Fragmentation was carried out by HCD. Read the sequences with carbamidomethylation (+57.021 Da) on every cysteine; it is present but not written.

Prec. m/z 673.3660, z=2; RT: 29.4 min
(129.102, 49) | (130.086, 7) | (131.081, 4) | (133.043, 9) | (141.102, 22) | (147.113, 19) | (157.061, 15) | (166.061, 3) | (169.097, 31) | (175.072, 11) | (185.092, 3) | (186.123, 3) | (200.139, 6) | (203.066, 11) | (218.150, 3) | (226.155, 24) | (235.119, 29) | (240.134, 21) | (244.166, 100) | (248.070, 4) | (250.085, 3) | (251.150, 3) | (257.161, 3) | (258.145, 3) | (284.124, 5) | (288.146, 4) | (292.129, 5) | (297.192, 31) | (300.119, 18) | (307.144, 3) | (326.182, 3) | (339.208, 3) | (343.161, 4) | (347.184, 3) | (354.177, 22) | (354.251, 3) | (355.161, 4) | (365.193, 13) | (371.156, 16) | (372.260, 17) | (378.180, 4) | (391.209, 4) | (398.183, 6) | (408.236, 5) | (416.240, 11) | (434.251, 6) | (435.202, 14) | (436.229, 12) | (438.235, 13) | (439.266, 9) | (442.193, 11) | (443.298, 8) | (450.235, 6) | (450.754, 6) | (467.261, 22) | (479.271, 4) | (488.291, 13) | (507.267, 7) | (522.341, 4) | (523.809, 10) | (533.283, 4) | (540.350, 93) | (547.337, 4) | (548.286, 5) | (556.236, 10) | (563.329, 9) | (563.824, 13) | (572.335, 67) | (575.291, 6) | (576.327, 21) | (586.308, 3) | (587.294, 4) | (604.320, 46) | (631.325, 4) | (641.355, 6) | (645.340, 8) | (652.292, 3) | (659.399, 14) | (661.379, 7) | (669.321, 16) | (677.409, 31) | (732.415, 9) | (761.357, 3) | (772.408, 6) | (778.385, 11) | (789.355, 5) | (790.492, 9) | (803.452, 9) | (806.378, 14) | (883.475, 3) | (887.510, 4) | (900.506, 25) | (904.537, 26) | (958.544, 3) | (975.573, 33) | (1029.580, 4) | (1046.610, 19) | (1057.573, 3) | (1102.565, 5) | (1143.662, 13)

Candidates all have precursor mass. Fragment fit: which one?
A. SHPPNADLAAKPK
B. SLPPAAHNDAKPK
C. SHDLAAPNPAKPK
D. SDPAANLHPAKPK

SDPAANLHPAKPK, labeled D.

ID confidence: 0.99
Fragment assignments: 129.102 = y1-H2O | 130.086 = y1-NH3 | 141.102 = PA-CO internal | 147.113 = y1 | 169.097 = PA internal | 175.072 = a2 | 200.139 = AK internal | 203.066 = b2 | 226.155 = y2-H2O | 235.119 = HP internal | 240.134 = PAA internal | 244.166 = y2 | 251.150 = LH internal | 284.124 = DPA internal | 297.192 = PAK internal | 300.119 = b3 | 339.208 = y6++ | 343.161 = a4 | 354.177 = PAAN internal | 354.251 = y3-H2O | 355.161 = DPAA internal | 365.193 = NLH internal | 371.156 = b4 | 372.260 = y3 | 434.251 = HPAK internal | 436.229 = ANLH internal | 442.193 = b5 | 443.298 = y4 | 467.261 = PAANL internal | 488.291 = y9++ | 523.809 = y10++ | 540.350 = y5 | 556.236 = b6 | 563.824 = y11-NH3++ | 572.335 = y11++ | 604.320 = PAANLH internal | 652.292 = b7-NH3 | 669.321 = b7 | 677.409 = y6 | 778.385 = a8 | 789.355 = b8-NH3 | 790.492 = y7 | 806.378 = b8 | 887.510 = y8-NH3 | 904.537 = y8 | 958.544 = y9-NH3 | 975.573 = y9 | 1029.580 = y10-NH3 | 1046.610 = y10 | 1102.565 = b11 | 1143.662 = y11